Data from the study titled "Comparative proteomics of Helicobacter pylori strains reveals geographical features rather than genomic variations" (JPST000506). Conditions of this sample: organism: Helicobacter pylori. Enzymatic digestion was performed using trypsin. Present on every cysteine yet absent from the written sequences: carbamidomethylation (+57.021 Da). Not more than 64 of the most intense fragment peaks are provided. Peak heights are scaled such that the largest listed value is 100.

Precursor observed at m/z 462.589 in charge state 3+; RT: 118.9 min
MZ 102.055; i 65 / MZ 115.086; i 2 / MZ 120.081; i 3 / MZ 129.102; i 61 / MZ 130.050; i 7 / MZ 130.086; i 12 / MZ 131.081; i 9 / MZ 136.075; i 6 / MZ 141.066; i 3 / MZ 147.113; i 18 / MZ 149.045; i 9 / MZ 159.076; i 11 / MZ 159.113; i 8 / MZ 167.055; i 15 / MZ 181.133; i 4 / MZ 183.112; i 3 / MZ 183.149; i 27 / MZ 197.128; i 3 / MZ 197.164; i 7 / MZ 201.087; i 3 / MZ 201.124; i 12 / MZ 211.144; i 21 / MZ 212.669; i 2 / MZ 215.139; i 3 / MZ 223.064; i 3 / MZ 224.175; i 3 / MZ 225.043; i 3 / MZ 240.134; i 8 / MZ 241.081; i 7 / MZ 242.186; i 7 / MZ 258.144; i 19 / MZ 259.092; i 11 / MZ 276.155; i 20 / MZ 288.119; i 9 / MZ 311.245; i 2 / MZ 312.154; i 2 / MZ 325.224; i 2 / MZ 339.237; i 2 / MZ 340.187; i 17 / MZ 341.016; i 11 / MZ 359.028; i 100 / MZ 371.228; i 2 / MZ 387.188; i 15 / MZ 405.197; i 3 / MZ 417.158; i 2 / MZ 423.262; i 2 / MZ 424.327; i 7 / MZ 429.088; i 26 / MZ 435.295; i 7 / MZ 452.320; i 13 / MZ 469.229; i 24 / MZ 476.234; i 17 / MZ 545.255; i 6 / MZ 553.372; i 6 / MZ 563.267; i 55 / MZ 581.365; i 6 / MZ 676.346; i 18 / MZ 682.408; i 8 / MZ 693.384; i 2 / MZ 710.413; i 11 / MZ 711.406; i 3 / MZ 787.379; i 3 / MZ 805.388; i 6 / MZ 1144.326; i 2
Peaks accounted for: 147.113 y1; 276.155 y2; 405.197 y3; 476.234 y4; 563.267 y5; 676.346 y6; 805.388 y7; 242.186 b2; 339.237 b3; 452.320 b4; 581.365 b5; 710.413 b6; 129.102 y1-H2O; 130.086 y1-NH3; 258.144 y2-H2O; 387.188 y3-H2O; 545.255 y5-H2O; 787.379 y7-H2O; 224.175 b2-H2O; 435.295 b4-NH3; 693.384 b6-NH3; 311.245 a3; 424.327 a4; 553.372 a5; 682.408 a6; 288.119 internal-SAE; 340.187 internal-PIE; 417.158 internal-SAEE; 469.229 internal-PIEE; 102.055 imm. E
Assignment: KIPIEELSAEEK
Certainty: 0.99
Lower-ranked matches: none found
Bonds covered: 10 of 11; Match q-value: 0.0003; Protein's organism: Helicobacter pylori